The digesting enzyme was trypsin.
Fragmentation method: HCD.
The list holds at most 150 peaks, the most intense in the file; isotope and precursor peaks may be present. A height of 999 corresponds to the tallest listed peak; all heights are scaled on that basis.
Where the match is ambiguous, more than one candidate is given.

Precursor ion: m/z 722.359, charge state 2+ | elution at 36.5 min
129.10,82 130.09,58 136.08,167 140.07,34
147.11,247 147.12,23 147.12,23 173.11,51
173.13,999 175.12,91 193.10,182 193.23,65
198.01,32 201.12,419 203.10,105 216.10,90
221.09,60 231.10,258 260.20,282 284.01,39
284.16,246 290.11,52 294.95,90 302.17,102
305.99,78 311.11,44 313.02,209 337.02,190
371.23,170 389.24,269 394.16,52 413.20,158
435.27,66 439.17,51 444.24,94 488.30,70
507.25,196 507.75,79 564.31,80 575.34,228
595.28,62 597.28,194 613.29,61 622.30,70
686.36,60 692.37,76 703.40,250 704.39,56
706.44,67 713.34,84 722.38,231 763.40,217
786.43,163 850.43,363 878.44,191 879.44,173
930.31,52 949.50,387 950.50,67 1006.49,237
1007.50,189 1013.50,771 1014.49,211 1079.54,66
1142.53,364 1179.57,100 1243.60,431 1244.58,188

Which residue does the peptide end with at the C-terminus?
Lysine, symbol K.

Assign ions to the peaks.
m/z 147.11: y1
m/z 260.20: y2
m/z 389.24: y3
m/z 488.30: y4
m/z 575.34: y5
m/z 703.40: y6
m/z 850.43: y7
m/z 1013.50: y8
m/z 507.25: y8++
m/z 1142.53: y9
m/z 1243.60: y10
m/z 622.30: y10++
m/z 201.12: b2
m/z 302.17: b3
m/z 129.10: y1-H2O
m/z 130.09: y1-NH3
m/z 371.23: y3-H2O
m/z 686.36: y6-NH3
m/z 949.50: y8-CH4SO
m/z 613.29: y10-H2O++
m/z 284.16: b3-H2O
m/z 413.20: b4-H2O
m/z 173.13: a2
m/z 713.34: prec-H2O++
m/z 203.10: internal-TE-CO
m/z 216.10: internal-QS
m/z 231.10: internal-TE
m/z 311.11: internal-YM[+15.9949]
m/z 394.16: internal-TEY
m/z 439.17: internal-YM[+15.9949]Q
m/z 136.08: Imm-Y
m/z 507.75: y8++ M+1
m/z 704.39: y6 M+1
m/z 950.50: y8-CH4SO M+1

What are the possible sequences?
SLTEYM[+15.9949]QSVELK
Conf.: 0.99

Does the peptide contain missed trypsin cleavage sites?
There are none.